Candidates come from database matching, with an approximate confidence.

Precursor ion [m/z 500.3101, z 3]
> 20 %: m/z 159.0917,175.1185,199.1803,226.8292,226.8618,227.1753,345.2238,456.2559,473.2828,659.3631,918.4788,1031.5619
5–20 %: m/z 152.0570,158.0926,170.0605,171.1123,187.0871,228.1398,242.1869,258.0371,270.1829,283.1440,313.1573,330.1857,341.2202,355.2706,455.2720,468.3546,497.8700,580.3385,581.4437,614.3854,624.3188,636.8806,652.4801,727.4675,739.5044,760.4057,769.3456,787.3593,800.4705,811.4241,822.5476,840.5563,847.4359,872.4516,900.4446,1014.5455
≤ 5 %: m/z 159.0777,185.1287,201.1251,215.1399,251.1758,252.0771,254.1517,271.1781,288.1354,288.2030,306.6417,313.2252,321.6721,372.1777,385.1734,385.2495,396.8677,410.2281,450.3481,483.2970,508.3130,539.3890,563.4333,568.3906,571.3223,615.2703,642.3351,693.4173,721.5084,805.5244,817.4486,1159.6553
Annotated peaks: 175.1185 -> y1 +R, 288.2030 -> y2 +I, 345.2238 -> y3 +G, 473.2828 -> y4 +Q, 659.3631 -> y5 +W, 330.1857 -> y5(2+), 760.4057 -> y6 +T, 847.4359 -> y7 +S, 918.4788 -> y8 +A, 1031.5619 -> y9 +L, 1159.6553 -> y10 +K, 580.3385 -> y10(2+), 636.8806 -> y11(2+) +I, 693.4173 -> y12(2+) +L, 227.1753 -> b2 +IL, 468.3546 -> b4 +IK, 581.4437 -> b5 +L, 652.4801 -> b6 +A, 739.5044 -> b7 +S, 840.5563 -> b8 +T, 158.0926 -> y1-NH3, 271.1781 -> y2-NH3, 455.2720 -> y4-H2O, 456.2559 -> y4-NH3, 642.3351 -> y5-NH3, 321.6721 -> y5-NH3(2+), 1014.5455 -> y9-NH3, 571.3223 -> y10-H2O(2+), 450.3481 -> b4-H2O, 563.4333 -> b5-H2O, 822.5476 -> b8-H2O, 199.1803 -> a2, 159.0777 -> int AS, 171.1123 -> int GI, 185.1287 -> int LA, 242.1869 -> int IK, 288.1354 -> int TW, 313.2252 -> int KLA, 355.2706 -> int LIK, 159.0917 -> Imm-W
Sequence: ILIKLASTWQGIR 0.99
Modified residues: none | Theoretical neutral mass: 1497.9031 Da | Intensity explained: 70% | Cleavages seen: 12 of 12 | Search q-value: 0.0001

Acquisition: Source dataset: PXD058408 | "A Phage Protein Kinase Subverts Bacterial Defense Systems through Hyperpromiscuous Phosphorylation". Origin (species): Escherichia coli. Sample details: material: cells. Enzymatic digestion was performed using trypsin. Fragmentation type: HCD.